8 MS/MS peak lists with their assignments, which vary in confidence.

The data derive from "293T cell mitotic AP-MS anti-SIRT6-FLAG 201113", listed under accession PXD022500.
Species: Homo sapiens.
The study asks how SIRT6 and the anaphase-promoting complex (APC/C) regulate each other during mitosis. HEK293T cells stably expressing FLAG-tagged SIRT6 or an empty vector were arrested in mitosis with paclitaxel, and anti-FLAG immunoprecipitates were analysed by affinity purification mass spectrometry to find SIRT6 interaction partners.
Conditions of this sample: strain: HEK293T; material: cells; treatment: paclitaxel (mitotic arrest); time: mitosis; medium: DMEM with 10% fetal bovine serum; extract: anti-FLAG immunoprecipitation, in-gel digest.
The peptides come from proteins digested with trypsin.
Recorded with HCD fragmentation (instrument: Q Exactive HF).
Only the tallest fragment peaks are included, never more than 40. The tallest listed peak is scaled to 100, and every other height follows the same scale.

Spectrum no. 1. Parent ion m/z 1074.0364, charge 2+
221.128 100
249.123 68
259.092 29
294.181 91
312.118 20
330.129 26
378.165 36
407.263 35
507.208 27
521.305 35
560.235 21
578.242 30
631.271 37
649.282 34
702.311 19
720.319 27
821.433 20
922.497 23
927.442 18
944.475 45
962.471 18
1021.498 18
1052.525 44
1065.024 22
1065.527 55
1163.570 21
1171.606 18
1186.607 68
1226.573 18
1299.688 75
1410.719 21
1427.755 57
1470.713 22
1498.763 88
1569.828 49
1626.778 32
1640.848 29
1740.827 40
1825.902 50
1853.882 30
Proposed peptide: TFEEAAAQLLESSVQNLFK + a sodium ion in place of a proton (+21.982 Da) (site open) [highly likely]
Peak assignments:
221.128,a2
249.123,b2
259.092,internal EE
294.181,y2
312.118,internal EEA-H2O
330.129,internal EEA
378.165,b3
407.263,y3
507.208,b4
521.305,y4
560.235,b5-H2O
578.242,b5
631.271,b6-H2O
649.282,b6
702.311,b7-H2O
720.319,b7
922.497,y8
1065.024,prec-H2O^2
1065.527,prec-NH3^2
1186.607,y10
1299.688,y11
1410.719,y12-NH3
1427.755,y12
1569.828,y14
1626.778,b15
1640.848,y15
1825.902,a17
1853.882,b17

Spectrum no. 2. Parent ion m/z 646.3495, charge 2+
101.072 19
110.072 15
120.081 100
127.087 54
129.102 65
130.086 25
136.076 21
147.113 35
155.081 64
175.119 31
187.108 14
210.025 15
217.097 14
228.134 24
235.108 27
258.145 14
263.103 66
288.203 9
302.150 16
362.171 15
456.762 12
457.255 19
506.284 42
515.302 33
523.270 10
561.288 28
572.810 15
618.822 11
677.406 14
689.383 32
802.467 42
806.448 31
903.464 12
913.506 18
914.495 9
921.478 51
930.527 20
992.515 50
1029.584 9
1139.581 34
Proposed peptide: FDVQLKD[+57.0215]LEK [more likely than not]; else FDVQLK[+57.0215]DLEK [less likely]
Localization is not certain.
Peak assignments (best match):
101.072,Imm-Q
120.081,Imm-F
129.102,y1-H2O
130.086,y1-NH3
147.113,y1
228.134,internal VQ
235.108,a2
258.145,y2-H2O
263.103,b2
362.171,b3
456.762,y7-H2O^2
457.255,y7-NH3^2
515.302,y8^2
561.288,y4
572.810,y9^2
689.383,y5
802.467,y6
903.464,b7
913.506,y7-NH3
930.527,y7

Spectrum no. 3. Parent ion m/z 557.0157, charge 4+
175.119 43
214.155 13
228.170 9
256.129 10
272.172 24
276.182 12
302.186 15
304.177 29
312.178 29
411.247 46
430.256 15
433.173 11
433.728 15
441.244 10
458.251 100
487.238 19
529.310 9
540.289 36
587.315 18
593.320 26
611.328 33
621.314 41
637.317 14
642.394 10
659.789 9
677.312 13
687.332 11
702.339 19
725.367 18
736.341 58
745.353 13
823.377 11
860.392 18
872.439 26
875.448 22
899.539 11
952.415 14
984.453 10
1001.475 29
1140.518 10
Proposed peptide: RFPGYDSESK[+57.0215]EFNAEVHR [more likely than not]
Peak assignments:
175.119,y1
276.182,a2
304.177,b2
312.178,y2
411.247,y3
430.256,a4
433.173,internal PGYD
458.251,b4
540.289,y4
593.320,y5-H2O
611.328,y5
621.314,b5
637.317,y10^2
677.312,b11^2
725.367,y6
736.341,b6
745.353,y12^2
823.377,b7
872.439,y7
952.415,b8
984.453,y8-NH3
1001.475,y8

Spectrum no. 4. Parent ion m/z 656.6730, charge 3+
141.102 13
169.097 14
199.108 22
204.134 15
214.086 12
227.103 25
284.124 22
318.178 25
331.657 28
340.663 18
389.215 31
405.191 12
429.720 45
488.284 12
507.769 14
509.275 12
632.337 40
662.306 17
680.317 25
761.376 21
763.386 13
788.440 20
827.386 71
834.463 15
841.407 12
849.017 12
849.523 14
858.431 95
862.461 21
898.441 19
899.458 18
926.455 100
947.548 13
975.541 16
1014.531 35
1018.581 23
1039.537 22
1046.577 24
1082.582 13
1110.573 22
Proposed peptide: no peptide assigned

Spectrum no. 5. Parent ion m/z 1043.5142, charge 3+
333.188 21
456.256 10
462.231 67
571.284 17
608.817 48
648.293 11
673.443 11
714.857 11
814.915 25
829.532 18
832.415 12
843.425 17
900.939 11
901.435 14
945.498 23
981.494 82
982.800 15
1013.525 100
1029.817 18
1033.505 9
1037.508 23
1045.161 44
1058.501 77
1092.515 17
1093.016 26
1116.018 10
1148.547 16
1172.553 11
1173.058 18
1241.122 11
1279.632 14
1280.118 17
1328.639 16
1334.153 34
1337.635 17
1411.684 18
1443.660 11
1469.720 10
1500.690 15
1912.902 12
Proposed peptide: GELRDTILDWED[+57.0215]SLPDRDLALADEASR [more likely than not]
Peak assignments:
333.188,y3
456.256,b4
462.231,y4
571.284,b5
608.817,y11^2
648.293,y6
714.857,y13^2
814.915,y15^2
832.415,y8
900.939,y16^2
901.435,y16^2 M+1
945.498,y9
1013.525,b9
1037.508,prec-H2O^3
1058.501,y18^2
1092.515,b18^2
1093.016,b18^2 M+1
1116.018,y19^2
1172.553,y20^2
1173.058,y20^2 M+1
1241.122,b21^2
1279.632,y22^2
1328.639,b11
1334.153,b23^2
1411.684,y13-NH3
1500.690,b12
1912.902,b16

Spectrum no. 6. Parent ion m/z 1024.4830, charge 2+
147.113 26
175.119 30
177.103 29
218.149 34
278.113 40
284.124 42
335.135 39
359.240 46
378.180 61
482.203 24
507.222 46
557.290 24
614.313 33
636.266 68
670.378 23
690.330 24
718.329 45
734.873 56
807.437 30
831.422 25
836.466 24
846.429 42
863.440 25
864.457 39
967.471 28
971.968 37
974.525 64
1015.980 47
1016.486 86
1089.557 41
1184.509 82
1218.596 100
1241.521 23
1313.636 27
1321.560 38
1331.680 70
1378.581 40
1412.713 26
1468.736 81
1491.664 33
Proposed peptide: not identified

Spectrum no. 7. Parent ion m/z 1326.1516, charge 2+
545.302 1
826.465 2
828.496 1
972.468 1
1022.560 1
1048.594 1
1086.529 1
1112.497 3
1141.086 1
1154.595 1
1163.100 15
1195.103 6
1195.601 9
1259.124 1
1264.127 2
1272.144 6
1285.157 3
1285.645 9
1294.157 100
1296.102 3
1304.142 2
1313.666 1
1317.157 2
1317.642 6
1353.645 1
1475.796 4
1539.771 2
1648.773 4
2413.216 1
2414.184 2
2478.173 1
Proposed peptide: FDTTFE[+57.0215]SARPTQTHM[+15.9949]ALVQLER [less likely]; else [+57.0215]-FDTTFESARPTQTHM[+15.9949]ALVQLER [less likely]
Localization is not certain.
Peak assignments (best match):
545.302,y4
828.496,y7
1048.594,y9-CH4SO
1112.497,b9
1163.100,y20-CH4SO^2
1195.103,y20^2
1195.601,y20^2 M+1
1317.157,prec-H2O^2
1317.642,prec-NH3^2
1475.796,y13-CH4SO
1539.771,y13

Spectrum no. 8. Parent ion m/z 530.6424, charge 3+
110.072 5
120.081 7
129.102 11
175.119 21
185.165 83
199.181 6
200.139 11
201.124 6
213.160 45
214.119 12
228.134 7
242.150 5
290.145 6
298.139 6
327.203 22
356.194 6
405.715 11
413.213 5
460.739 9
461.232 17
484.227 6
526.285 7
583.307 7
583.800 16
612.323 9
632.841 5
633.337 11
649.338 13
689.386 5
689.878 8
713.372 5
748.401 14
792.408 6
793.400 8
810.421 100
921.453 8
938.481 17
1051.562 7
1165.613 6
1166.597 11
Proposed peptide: LVIVNLQPTKH[+57.0215]DR [more likely than not]
Peak assignments:
110.072,Imm-H
175.119,y1
185.165,a2
200.139,internal NL-CO
213.160,b2
214.119,internal VN
228.134,internal NL
242.150,internal LQ
290.145,y2
327.203,internal IVN
356.194,internal NLQ
405.715,y6^2
460.739,y7-H2O^2
461.232,y7-NH3^2
484.227,y3
526.285,y8^2
583.307,y9^2
612.323,y4
632.841,y10^2
689.386,y11^2
713.372,y5
792.408,y6-H2O
793.400,y6-NH3
810.421,y6
921.453,y7-NH3
938.481,y7
1051.562,y8
1165.613,y9